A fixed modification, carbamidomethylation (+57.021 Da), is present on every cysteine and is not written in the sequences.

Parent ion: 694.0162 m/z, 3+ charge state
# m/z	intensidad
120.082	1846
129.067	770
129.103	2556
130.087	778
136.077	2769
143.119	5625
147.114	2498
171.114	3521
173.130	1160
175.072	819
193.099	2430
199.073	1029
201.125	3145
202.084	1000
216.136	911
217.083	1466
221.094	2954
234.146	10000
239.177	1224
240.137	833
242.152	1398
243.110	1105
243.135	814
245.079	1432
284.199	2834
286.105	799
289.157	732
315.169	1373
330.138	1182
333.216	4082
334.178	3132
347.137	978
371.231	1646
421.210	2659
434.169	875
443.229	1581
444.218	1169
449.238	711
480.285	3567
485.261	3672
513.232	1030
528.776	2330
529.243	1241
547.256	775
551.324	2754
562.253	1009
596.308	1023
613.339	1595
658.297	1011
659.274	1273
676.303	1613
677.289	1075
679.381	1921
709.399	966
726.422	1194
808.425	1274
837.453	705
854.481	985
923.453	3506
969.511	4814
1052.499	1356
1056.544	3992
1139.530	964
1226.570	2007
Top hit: GLLSNQLQSSEDEQAFVSK (99%)
PTMs: none | Calculated mass: 2079.0120 Da | Mass error: +7.1 ppm | Explained intensity: 64% | Protein: A-type voltage-gated potassium channel KCND2 (KCND2, Q9NZV8) | Order taken from the database: G1-L2, N5-Q6
Interpreted peaks:
ion	m/z
y1	147.114
y2	234.146
y3	333.216
y4	480.285
y5	551.324
y6	679.381
y7	808.425
y8	923.453
y9	1052.499
y10	1139.530
y11	1226.570
b2	171.114
b3	284.199
b4	371.231
b6	613.339
b7	726.422
b8	854.481
y1-18	129.103
y1-17	130.087
y2-18	216.136
b6-17	596.308
b7-17	709.399
b8-17	837.453
a2	143.119
int. LS-28	173.130
int. SS	175.072
int. SE-18	199.073
int. LS	201.125
int. SN	202.084
int. SE	217.083
int. QL	242.152
int. NQ	243.110
int. ED	245.079
int. LSN	315.169
int. FVS	334.178
int. LSNQ	443.229
imm(F)	120.082

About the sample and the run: Sample from Homo sapiens. The experiment used HCD for fragmentation.